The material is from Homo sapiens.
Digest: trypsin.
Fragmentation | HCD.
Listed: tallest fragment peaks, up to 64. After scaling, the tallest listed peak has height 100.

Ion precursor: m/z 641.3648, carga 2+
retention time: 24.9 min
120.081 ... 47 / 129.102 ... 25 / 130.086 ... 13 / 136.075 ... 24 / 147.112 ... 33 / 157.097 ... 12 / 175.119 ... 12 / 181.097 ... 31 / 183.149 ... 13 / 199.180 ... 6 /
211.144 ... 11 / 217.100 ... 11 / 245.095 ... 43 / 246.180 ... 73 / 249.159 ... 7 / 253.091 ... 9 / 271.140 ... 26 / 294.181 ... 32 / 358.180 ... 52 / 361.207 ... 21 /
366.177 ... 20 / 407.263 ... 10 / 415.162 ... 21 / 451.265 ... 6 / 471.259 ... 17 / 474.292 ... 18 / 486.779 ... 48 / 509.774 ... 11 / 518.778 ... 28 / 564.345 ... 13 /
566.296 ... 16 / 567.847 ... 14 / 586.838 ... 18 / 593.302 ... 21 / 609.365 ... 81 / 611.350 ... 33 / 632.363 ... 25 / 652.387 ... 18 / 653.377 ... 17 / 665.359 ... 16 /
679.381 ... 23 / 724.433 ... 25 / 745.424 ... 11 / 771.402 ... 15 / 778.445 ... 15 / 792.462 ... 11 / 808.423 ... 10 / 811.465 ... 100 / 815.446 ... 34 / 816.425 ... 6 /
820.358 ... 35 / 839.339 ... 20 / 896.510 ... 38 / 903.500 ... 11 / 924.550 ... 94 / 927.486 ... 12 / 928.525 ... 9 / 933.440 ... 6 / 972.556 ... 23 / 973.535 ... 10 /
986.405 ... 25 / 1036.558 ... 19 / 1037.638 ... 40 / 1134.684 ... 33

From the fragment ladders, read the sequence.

Charge 2+ and m/z 641.3648 put the neutral mass of the precursor at 1280.715 Da.

y ions: C-terminus first, starting mass water plus a proton (19.018):
y1 147.112: +128.094 = K
y2 246.180: +99.068 = V
y3 361.207: +115.027 = D
y4 474.292: +113.085 = L/I
y5 611.350: +137.058 = H
y6 724.433: +113.083 = L/I
y7 811.465: +87.032 = S
y8 924.550: +113.085 = L/I
y9 1037.638: +113.088 = L/I
y10 1134.684: +97.046 = P
From the last y ion to the intact peptide (MH+): 147.04 = M(+15.99)

b-ion ladder, read starting at the N-terminus, from a single proton (1.007):
b2 245.095: +244.088 = a mass that would fit D + E, or M(+15.99) + P
b3 358.180: +113.085 = L/I
b4 471.259: +113.079 = L/I

The match is the peptide M(ox)PLLSLHLDVK. Its calculated mass is 1280.716 Da. The mass differences alone cannot distinguish L from I.

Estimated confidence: 0.99
Annotation:
y1 +K	147.11
y2 +V	246.18
y3 +D	361.21
y4 +L	474.29
y5 +H	611.35
y6 +L	724.43
y7 +S	811.47
y8 +L	924.55
y9 +L	1037.64
y10 +P	1134.68
y10(2+)	567.85
b2 +M(ox)P	245.10
b3 +L	358.18
b4 +L	471.26
b9(2+)	518.78
y1-H2O	129.10
y1-NH3	130.09
b2-CH4SO	181.10
b3-CH4SO	294.18
b4-CH4SO	407.26
b9-H2O(2+)	509.77
a2	217.10
prec-CH4SO(2+)	609.37
prec-H2O(2+)	632.36
internal-PL-CO	183.15
internal-PL	211.14
internal-HLD	366.18
internal-LSLH	451.27